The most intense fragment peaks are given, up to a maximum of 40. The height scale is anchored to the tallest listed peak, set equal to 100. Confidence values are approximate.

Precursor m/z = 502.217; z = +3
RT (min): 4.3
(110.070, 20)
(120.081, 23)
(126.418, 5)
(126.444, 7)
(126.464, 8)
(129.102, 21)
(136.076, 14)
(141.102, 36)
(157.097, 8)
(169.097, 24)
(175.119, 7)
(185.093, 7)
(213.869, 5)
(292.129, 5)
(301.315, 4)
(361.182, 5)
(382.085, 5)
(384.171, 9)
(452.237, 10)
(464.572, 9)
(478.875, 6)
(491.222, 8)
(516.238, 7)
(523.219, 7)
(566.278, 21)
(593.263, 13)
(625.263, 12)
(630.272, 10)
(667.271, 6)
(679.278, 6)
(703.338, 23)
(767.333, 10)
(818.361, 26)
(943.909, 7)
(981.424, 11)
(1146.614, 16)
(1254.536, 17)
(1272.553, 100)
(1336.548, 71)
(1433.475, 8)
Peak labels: y1 at 175.119 | y4 at 516.238 | y5 at 630.272 | y6 at 767.333 | y6 2+ at 384.171 | y8 2+ at 523.219 | y10 2+ at 625.263 | y11 at 1336.548 | b2 at 169.097 | y4-CH4SO at 452.237 | y5-CH4SO at 566.278 | y6-CH4SO at 703.338 | y7-CH4SO at 818.361 | y8-CH4SO at 981.424 | y10-CH4SO 2+ at 593.263 | y11-CH4SO at 1272.553 | a2 at 141.102 | internal PS-CO at 157.097 | internal PS at 185.093 | internal SGF at 292.129 | internal PSGFYD at 667.271 | immonium H at 110.070 | immonium F at 120.081 | immonium Y at 136.076
Match: APSGFYDHNGHM(ox)R 99%
Modifications: oxidation on M12 | Chemical formula: C64H89N21O20S | Theoretical neutral mass: 1503.6313 Da | Explained intensity: 77% | Backbone bonds with an ion: 7 of 12 | Protein: C2H2-type domain-containing protein (SMACR_08106, A0A8S8ZQV6) | Protein positions: 213-225 | Taxon: Sordaria macrospora | Neutral mass: 1503.629 Da | Residues whose order the peaks leave open: A1-P2, G4-F5, Y6-D7, G10-M12

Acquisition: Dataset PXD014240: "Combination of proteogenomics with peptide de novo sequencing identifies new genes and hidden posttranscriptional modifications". In terms of species, the sample is from Sordaria macrospora. Proteins were cut into peptides with trypsin.